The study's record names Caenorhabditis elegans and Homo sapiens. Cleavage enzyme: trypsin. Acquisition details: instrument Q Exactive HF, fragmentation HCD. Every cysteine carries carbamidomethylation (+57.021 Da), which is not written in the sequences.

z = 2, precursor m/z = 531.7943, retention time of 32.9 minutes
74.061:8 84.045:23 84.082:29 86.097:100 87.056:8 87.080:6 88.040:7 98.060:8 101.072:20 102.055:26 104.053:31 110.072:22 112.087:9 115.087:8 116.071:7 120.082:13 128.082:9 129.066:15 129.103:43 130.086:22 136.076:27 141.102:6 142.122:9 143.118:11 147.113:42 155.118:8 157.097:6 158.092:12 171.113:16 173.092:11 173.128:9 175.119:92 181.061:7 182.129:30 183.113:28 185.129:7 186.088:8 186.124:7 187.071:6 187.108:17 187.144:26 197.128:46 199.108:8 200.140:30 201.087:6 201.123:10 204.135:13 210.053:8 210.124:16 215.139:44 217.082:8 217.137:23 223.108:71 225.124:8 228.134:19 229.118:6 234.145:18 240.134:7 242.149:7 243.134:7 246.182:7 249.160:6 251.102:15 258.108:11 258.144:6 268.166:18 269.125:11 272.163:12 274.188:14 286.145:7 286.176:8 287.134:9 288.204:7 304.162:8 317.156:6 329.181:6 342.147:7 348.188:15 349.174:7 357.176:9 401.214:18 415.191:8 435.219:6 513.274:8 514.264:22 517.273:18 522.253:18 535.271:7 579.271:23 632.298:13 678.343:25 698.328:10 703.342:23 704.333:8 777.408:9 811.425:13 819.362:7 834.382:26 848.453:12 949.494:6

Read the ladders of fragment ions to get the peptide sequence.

With a charge of 2+, the precursor at m/z 531.7943 amounts to 1061.574 Da as a neutral molecule.

In the y series, reading runs from the C-terminus and begins at water plus a proton (19.018):
y1 147.113: +128.095 = K
y2 204.135: +57.022 = G
y4 348.188: +144.053 = a gap, perhaps G + S
y5 435.219: +87.031 = S
y6 522.253: +87.034 = S
y7 579.271: +57.018 = G
y8 678.343: +99.072 = V
y9 777.408: +99.065 = V
y10 848.453: +71.045 = A
y11 949.494: +101.041 = T
MH+ minus the last y ion: 113.09 = L/I

b series, read from the N-terminus, starting from a proton (1.007):
b2 215.139: +214.132 = a gap, perhaps L/I + T
b3 286.176: +71.037 = A

Partial sequence: LTAVVGSS[144.053 Da]GK. L = Leu or Ile.

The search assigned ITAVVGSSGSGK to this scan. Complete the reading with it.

The gap of 144.053 is GS, calculated 144.053.
Total: 1061.572 Da calculated, 1061.574 Da from the precursor.

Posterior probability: 99%
Assigned peaks:
m/z 147.113: y1 +K
m/z 204.135: y2 +G
m/z 348.188: y4 +GS
m/z 435.219: y5 +S
m/z 522.253: y6 +S
m/z 579.271: y7 +G
m/z 678.343: y8 +V
m/z 777.408: y9 +V
m/z 848.453: y10 +A
m/z 949.494: y11 +T
m/z 215.139: b2 +IT
m/z 286.176: b3 +A
m/z 129.103: y1-H2O
m/z 130.086: y1-NH3
m/z 186.124: y2-H2O
m/z 187.108: y2-NH3
m/z 197.128: b2-H2O
m/z 268.166: b3-H2O
m/z 187.144: a2
m/z 272.163: internal-TAV
m/z 74.061: immonium T
m/z 84.082: immonium K-NH3
m/z 86.097: immonium L/I